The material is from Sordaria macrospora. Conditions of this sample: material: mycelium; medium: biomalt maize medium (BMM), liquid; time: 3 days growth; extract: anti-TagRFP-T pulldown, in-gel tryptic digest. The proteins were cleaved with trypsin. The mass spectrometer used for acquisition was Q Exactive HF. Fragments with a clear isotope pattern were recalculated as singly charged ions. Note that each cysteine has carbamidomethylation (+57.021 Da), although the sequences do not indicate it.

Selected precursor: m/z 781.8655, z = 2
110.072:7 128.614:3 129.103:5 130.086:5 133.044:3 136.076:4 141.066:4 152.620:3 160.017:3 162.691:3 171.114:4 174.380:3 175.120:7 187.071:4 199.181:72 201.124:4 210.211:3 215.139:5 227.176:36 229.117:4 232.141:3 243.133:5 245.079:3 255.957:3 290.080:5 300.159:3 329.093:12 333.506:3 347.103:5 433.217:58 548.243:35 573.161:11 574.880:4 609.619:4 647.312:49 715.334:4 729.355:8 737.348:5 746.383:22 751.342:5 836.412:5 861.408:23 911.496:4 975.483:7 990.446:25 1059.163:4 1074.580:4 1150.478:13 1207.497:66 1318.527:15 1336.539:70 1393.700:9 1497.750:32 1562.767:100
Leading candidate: LIEGCEDVVDGSNR (90%)
PTMs: only the fixed ones | Formula: C62H103N19O26S | Mass error: +7.8 ppm | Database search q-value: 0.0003 | From protein: dolichyl-phosphate beta-glucosyltransferase (SMACR_00968, A0A8S8ZRQ2) | Species: Sordaria macrospora
Assigned peaks:
110.072 7 n/a
128.614 3 n/a
129.103 5 n/a
130.086 5 n/a
133.044 3 immonium C(cam)
136.076 4 n/a
141.066 4 n/a
152.620 3 n/a
160.017 3 n/a
162.691 3 n/a
171.114 4 n/a
174.380 3 n/a
175.120 7 y1
187.071 4 internal-EG
199.181 72 a2
201.124 4 n/a
210.211 3 n/a
215.139 5 internal-IE-CO
227.176 36 b2
229.117 4 n/a
232.141 3 n/a
243.133 5 internal-IE
245.079 3 internal-ED
255.957 3 n/a
290.080 5 internal-CE
300.159 3 n/a
329.093 12 internal-EGC-H2O
333.506 3 n/a
347.103 5 internal-EGC
433.217 58 y4
548.243 35 y5
573.161 11 n/a
574.880 4 n/a
609.619 4 n/a
647.312 49 y6
715.334 4 n/a
729.355 8 y7-NH3
737.348 5 n/a
746.383 22 y7
751.342 5 n/a
836.412 5 n/a
861.408 23 y8
911.496 4 n/a
975.483 7 n/a
990.446 25 y9
1059.163 4 n/a
1074.580 4 n/a
1150.478 13 y10
1207.497 66 y11
1318.527 15 y12-H2O
1336.539 70 y12
1393.700 9 n/a
1497.750 32 n/a
1562.767 100 n/a